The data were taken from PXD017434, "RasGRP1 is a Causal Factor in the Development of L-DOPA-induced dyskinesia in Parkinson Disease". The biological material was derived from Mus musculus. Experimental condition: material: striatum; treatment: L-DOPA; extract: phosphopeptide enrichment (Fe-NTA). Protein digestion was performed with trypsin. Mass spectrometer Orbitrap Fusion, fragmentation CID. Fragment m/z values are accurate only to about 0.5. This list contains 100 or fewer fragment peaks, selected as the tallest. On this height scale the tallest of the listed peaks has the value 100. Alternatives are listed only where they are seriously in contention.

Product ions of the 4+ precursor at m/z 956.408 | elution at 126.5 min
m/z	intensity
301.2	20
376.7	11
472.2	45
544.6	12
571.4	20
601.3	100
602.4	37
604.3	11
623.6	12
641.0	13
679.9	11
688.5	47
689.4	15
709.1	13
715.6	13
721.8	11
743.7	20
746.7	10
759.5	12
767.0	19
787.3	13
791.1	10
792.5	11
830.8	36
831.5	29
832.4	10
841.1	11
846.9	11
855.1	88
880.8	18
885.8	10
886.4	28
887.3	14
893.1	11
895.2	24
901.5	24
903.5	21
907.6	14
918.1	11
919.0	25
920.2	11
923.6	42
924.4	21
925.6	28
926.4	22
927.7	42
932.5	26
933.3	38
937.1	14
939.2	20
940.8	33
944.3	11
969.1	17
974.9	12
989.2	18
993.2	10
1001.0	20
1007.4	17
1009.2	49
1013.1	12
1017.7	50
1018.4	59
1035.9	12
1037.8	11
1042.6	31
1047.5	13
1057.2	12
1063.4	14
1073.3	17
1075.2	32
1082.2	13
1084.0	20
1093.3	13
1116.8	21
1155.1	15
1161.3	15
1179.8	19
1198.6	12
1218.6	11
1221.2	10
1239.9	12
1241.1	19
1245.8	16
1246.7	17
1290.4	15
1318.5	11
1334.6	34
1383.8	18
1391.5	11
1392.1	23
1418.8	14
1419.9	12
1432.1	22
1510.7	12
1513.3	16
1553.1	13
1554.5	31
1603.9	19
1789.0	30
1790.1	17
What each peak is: 601.3 is y3 +PQK(tmt); 301.2 is y3^2; 688.5 is y4 +S; 759.5 is y5 +A; 1018.4 is y16^2; 1082.2 is y17^2 +Q; 472.2 is b2 +(tmt)-EL; 571.4 is b3 +V; 901.5 is b7; 1789.0 is b15; 895.2 is b15^2; 1318.5 is b22^2; 925.6 is y7-H2O; 1391.5 is b24-H3PO4^2; 969.1 is y16-H3PO4^2 or y15^2; 602.4 is y3 isotope; 689.4 is y4 isotope; 1790.1 is b15 isotope
Match: (tmt)-ELVGDTGSQEGDNEQPS(ph)GS(ph)ETEEDPSASPQK(tmt) (confidence 50%); else (tmt)-ELVGDTGSQEGDNEQPS(ph)GSET(ph)EEDPSASPQK(tmt) (confidence 20%); else (tmt)-ELVGDTGSQEGDNEQPS(ph)GSETEEDPS(ph)ASPQK(tmt) (confidence 10%); else (tmt)-ELVGDTGSQEGDNEQPSGS(ph)ET(ph)EEDPSASPQK(tmt) (confidence 10%)
Source protein: Small integral membrane protein 13 (Smim13, E9Q942); Location: 43-73; Precursor neutral mass: 3821.603 Da